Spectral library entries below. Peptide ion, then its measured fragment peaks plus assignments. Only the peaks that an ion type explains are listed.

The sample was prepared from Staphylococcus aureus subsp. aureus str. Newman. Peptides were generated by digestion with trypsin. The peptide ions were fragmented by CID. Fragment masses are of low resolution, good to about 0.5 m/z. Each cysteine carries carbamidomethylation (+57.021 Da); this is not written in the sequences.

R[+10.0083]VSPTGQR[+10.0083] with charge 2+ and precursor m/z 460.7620
167.1 : 0.12 (y1-H2O)
185.1 : 0.64 (y1)
249.1 : 0.11 (b2-NH3)
296.2 : 0.04 (y2-NH3)
370.3 : 0.03 (y3)
451.9 : 1.00 (precursor-H2O 2+)
550.4 : 0.03 (y5-H2O)
568.4 : 0.09 (y5)
655.5 : 0.10 (y6)
656.5 : 0.04 (y6 isotope)
708.5 : 0.03 (a7)
736.5 : 0.15 (b7)
754.5 : 0.15 (y7)
755.5 : 0.04 (y7 isotope)
Match confidence: 0.99